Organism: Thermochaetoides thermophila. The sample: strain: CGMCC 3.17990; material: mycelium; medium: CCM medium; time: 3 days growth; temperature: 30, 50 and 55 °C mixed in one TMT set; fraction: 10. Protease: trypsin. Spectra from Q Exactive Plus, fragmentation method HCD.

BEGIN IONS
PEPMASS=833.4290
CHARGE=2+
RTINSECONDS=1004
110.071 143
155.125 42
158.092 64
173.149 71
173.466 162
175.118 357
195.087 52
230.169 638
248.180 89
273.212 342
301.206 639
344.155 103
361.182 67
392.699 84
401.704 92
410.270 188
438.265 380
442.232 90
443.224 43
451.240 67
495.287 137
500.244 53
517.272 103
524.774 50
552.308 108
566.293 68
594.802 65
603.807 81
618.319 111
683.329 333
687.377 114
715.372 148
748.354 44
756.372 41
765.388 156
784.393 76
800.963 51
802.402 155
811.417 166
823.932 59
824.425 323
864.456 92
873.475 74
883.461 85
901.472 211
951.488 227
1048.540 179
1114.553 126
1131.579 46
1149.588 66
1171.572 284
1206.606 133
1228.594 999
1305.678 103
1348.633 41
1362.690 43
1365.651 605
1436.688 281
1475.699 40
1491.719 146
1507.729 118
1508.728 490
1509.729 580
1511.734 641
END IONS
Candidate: (tmt)-AHGGYSVFTGVGER
ID confidence: high, 99%
Mods: a TMT 6/10/11-plex tag on the N-terminus; Molecular formula: C71[13C]4H113N20[15N]O22; Calculated monoisotopic mass: 1664.8474 Da; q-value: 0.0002; Protein match: ATP synthase subunit beta (CTHT_0006240, G0RYC9); Precursor neutral mass: 1664.843 Da
Labelled peaks: 175.118 (y1) | 361.182 (y3) | 517.272 (y5) | 618.319 (y6) | 765.388 (y7) | 864.456 (y8) | 951.488 (y9) | 1114.553 (y10) | 1171.572 (y11) | 1228.594 (y12) | 1365.651 (y13) | 683.329 (y13++) | 301.206 (b1) | 438.265 (b2) | 495.287 (b3) | 552.308 (b4) | 715.372 (b5) | 802.402 (b6) | 901.472 (b7) | 451.240 (b7++) | 1048.540 (b8) | 524.774 (b8++) | 1149.588 (b9) | 1206.606 (b10) | 603.807 (b10++) | 1305.678 (b11) | 1362.690 (b12) | 158.092 (y1-NH3) | 344.155 (y3-NH3) | 443.224 (y4-NH3) | 500.244 (y5-NH3) | 748.354 (y7-NH3) | 1348.633 (y13-NH3) | 784.393 (b6-H2O) | 883.461 (b7-H2O) | 1131.579 (b9-H2O) | 566.293 (b9-H2O++) | 594.802 (b10-H2O++) | 273.212 (a1) | 410.270 (a2) | 687.377 (a5) | 873.475 (a7) | 824.425 (p-H2O++) | 195.087 (internal-HG) | 110.071 (imm H) | 230.169 (tag ion)